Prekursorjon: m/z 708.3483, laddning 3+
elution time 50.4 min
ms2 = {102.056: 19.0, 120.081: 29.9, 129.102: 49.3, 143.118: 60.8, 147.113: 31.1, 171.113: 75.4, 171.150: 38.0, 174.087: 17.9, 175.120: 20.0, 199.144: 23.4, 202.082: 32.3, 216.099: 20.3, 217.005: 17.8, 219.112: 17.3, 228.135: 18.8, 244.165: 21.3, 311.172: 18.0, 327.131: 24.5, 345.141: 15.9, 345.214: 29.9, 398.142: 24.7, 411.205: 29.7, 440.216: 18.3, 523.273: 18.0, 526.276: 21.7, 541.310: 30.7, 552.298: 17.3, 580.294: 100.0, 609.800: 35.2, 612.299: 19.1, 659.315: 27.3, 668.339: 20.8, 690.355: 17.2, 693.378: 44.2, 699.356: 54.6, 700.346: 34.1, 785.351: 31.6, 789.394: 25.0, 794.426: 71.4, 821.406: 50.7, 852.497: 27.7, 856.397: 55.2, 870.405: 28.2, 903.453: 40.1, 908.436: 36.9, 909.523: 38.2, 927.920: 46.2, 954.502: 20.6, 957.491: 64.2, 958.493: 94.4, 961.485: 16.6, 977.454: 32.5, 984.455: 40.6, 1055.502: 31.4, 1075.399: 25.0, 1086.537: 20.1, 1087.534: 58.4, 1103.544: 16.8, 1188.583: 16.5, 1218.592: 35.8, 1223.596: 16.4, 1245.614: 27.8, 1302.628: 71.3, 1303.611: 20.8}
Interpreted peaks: 102.056 = imm E, 120.081 = imm F, 129.102 = y1-H2O+, 147.113 = y1+, 174.087 = a2+, 202.082 = b2+, 411.205 = y7++, 612.299 = y11++, 700.346 = b13++, 789.394 = y14++, 821.406 = y7+, 908.436 = y8+, 961.485 = y17++, 1055.502 = y9+, 1223.596 = y11+, 1302.628 = b12+
Interpretation: NSESKPKEPAFSPEEGYVK
Probability: 90%
Mods: none | Chemical formula: C94H143N23O33 | Theoretical neutral mass: 2122.0219 Da | Mass error: +0.6 ppm | Intensity explained: 24% | Cleavages seen: 8 of 18 | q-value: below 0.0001 | Taxon: Mus musculus | Observed mass: 2122.023 Da | Order taken from the database: N1-S2, E3-K5, P6-E8, P9-A10, E14-V18

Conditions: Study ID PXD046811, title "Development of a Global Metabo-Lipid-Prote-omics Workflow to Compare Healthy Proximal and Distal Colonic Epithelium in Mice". The biological material was derived from Mus musculus. Recorded for this sample: genotype: wild type; health: healthy. The proteins had been digested by trypsin. The instrument was Q Exactive HF-X, and the fragmentation method was HCD.